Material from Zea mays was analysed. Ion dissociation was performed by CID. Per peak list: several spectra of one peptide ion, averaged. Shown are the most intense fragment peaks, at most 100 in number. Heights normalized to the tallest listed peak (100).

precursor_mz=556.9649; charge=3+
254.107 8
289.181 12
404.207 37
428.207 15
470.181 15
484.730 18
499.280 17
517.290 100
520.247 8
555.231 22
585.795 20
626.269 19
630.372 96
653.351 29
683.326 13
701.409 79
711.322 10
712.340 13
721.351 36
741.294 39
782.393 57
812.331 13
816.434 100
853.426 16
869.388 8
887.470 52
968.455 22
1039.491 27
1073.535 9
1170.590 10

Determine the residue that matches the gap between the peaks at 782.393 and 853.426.
gap=71.033; residue=alanine (A); residue mass=71.037

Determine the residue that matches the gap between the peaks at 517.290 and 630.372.
Spacing 113.082 -> leucine or isoleucine (L/I), residue mass 113.084.

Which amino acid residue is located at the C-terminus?
Lysine, K.

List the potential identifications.
1. VKPSSPGEADALLDAAK, probability 99%

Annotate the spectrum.
289.18 is y3, 404.21 is y4, 517.29 is y5, 630.37 is y6, 701.41 is y7, 816.43 is y8, 887.47 is y9, 1073.54 is y11, 1170.59 is y12, 585.80 is y12^2, 721.35 is y15^2, 499.28 is b5, 653.35 is b7, 782.39 is b8, 853.43 is b9, 968.46 is b10, 484.73 is b10^2, 1039.49 is b11, 520.25 is b11^2, 712.34 is y15-H2O^2, 470.18 is PGEAD internal, 555.23 is PSSPGE internal

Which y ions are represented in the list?
y3, y4, y5, y6, y7, y8, y9, y11, y12 and y15.